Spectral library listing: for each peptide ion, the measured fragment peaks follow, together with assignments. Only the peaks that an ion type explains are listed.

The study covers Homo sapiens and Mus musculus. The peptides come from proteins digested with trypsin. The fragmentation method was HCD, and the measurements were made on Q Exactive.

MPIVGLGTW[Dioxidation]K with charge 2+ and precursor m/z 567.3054
- 104.053/49 = immonium M
- 129.102/34 = y1-H2O
- 130.086/30 = y1-NH3
- 147.113/63 = y1
- 201.105/22 = a2
- 229.100/23 = b2
- 310.213/17 = internal PIV
- 324.174/7 = b3-H2O
- 342.184/76 = b3
- 348.157/12 = y2-NH3
- 365.181/17 = y2
- 367.236/11 = internal PIVG
- 413.260/9 = a4
- 441.254/11 = b4
- 466.230/13 = y3
- 501.785/41 = y9++
- 523.252/45 = y4
- 636.335/20 = y5
- 675.350/10 = y6-H2O
- 693.357/98 = y6
- 792.425/100 = y7
- 905.508/39 = y8
- 1002.560/31 = y9
Probability correct: 0.85
Runners-up: MPLVGLGTW[Dioxidation]K (confidence 0.05)

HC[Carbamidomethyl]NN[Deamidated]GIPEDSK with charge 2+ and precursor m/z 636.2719
- 110.071/67 = immonium H
- 129.102/22 = y1-H2O
- 130.087/13 = y1-NH3
- 133.043/9 = immonium C(cam)
- 147.113/22 = y1
- 216.134/11 = y2-H2O
- 234.145/58 = y2
- 270.102/7 = a2
- 298.097/58 = b2
- 342.131/22 = internal PED
- 349.172/22 = y3
- 390.108/5 = internal C[Carbamidomethyl]NN[Deamidated]
- 394.129/13 = b3-H2O
- 412.141/6 = b3
- 429.163/11 = internal PEDS
- 478.216/6 = y4
- 527.166/21 = b4
- 557.257/16 = y5-H2O
- 575.267/100 = y5
- 584.183/13 = b5
- 627.266/10 = precursor-H2O++
- 669.276/19 = a6
- 679.262/5 = b6-H2O
- 697.271/51 = b6
- 745.376/18 = y7
- 860.402/11 = y8
- 974.442/13 = y9
- 1038.393/14 = b9
- 1134.473/13 = y10
Probability correct: 0.99

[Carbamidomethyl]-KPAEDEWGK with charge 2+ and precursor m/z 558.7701
- 102.055/13 = immonium E
- 129.102/43 = y1-H2O
- 130.086/25 = y1-NH3
- 147.113/49 = y1
- 159.091/11 = immonium W
- 186.124/20 = b1
- 187.108/4 = y2-NH3
- 204.134/31 = y2
- 298.141/10 = internal PAE
- 390.213/26 = y3
- 466.212/15 = y8++
- 501.247/5 = y4-H2O
- 519.255/12 = y4
- 542.210/19 = internal PAEDE
- 598.283/4 = b5
- 634.284/7 = y5
- 727.324/7 = b6
- 728.289/9 = internal PAEDEW
- 763.329/6 = y6
- 834.365/16 = y7
- 913.405/8 = b7
- 931.416/100 = y8
Probability correct: 0.90